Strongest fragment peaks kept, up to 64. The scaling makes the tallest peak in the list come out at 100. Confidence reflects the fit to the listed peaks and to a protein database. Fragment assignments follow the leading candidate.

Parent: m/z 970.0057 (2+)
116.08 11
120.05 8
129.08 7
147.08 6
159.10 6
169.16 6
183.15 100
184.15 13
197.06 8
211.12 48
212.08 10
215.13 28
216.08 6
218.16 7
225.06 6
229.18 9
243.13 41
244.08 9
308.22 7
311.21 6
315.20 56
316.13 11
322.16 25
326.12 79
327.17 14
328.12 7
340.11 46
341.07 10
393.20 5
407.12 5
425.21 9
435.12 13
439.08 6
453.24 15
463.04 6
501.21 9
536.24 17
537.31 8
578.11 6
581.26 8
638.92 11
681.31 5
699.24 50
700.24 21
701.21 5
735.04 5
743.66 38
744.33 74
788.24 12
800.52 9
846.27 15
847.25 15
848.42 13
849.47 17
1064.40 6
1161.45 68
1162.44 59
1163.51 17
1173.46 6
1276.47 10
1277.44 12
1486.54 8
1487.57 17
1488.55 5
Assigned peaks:
ion	m/z
y1	147.08
y2	218.16
y3	315.20
y4	501.21
y6	699.24
y7	846.27
y9	1064.40
y10	1161.45
y10^2+	581.26
y11	1276.47
y11^2+	638.92
y13	1486.54
y13^2+	744.33
y14^2+	800.52
b2	243.13
b3	340.11
b4	453.24
y1-18	129.08
y6-18	681.31
y13-18^2+	735.04
b2-18	225.06
b3-18	322.16
b4-18	435.12
a2	215.13
a4	425.21
immonium F	120.05
immonium W	159.10
y6 iso1	700.24
y10 iso1	1162.44
Rank 1: ELPLPIDPSMFPTWPAK
Confidence in the match: 99%
Chemical formula: C93H139N19O24S
Monoisotopic mass: 1937.9961 Da
Error: +0.4 ppm
Share of listed intensity explained: 53%
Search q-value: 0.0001
Protein: Serine/threonine-protein kinase PITSLRE (Pitslre, Q9VPC0)
Species: Drosophila melanogaster

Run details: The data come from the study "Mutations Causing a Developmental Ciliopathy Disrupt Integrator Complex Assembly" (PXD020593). Organisms in this study: Drosophila melanogaster and Homo sapiens. The study identifies INTS13 germline variants in families with an oral-facial-digital ciliopathy and tests how they affect Integrator complex assembly. These runs are affinity pull-downs from nuclear extracts of S2 cells expressing tagged wild-type INTS13, the two patient-derived INTS13 variants, or INTS15, compared with control pull-downs, to identify co-purifying Integrator subunits. Sample details: strain: S2. Protease for the digest: trypsin. The experiment used Orbitrap Fusion as its mass spectrometer. Low-resolution MS/MS; allow 0.5 m/z on fragment masses.